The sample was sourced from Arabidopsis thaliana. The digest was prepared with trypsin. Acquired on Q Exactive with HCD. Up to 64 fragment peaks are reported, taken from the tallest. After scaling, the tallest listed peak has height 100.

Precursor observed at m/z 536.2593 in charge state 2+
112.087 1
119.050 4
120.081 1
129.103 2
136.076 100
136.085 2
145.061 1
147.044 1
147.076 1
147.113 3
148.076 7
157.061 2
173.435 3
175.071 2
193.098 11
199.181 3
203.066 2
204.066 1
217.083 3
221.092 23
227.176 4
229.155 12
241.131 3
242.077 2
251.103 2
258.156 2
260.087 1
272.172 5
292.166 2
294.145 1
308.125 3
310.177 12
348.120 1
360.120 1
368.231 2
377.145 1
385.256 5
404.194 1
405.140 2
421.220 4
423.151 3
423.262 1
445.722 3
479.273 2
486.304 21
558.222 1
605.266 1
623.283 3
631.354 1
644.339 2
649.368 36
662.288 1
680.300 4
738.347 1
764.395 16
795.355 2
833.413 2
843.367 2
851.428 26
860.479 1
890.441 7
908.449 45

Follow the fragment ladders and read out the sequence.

Precursor (2+) at m/z 536.2593: neutral mass 1070.504 Da.

y series from the C-terminal end, starting value H2O + H+ (19.018):
y2 229.155: +210.137 = a gap that may be L/I + P (this step gives no order)
y3 385.256: +156.101 = R
y4 486.304: +101.048 = T
y5 649.368: +163.064 = Y
y6 764.395: +115.027 = D
y7 851.428: +87.033 = S
y8 908.449: +57.021 = G
Beyond the last y ion, up to the whole peptide (MH+): 163.06 = Y

b series (read from the N-terminus; start 1.007, a proton):
b2 221.092: +220.085 = a gap that may be G + Y (this step gives no order)
b3 308.125: +87.033 = S
b4 423.151: +115.026 = D
b 843.367: +420.216 = residues left unassigned
Last b -> MH+ - H2O (whole peptide): 210.13 = a gap that may be L/I + P (this step gives no order)

That gives YGSDYTR[gap 210.137]; these steps do not settle the rest.

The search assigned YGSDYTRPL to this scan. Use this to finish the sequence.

- PL: calculated 210.137, observed 210.137
Calculated mass 1070.503 Da; observed 1070.504 Da.

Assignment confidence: 99%
Fragment ions: {"112.087": "imm. R-17", "136.076": "imm. Y", "145.061": "internal-GS", "175.071": "internal-SD-28", "193.098": "a2", "203.066": "internal-SD", "221.092": "b2", "229.155": "y2", "242.077": "internal-GSD-18", "258.156": "internal-TR", "260.087": "internal-GSD", "308.125": "b3", "368.231": "y3-17", "385.256": "y3", "405.140": "b4-18", "421.220": "internal-YTR", "423.151": "b4", "445.722": "y8-18^2", "486.304": "y4", "631.354": "y5-18", "649.368": "y5", "764.395": "y6", "833.413": "y7-18", "843.367": "b7", "851.428": "y7", "890.441": "y8-18", "908.449": "y8"}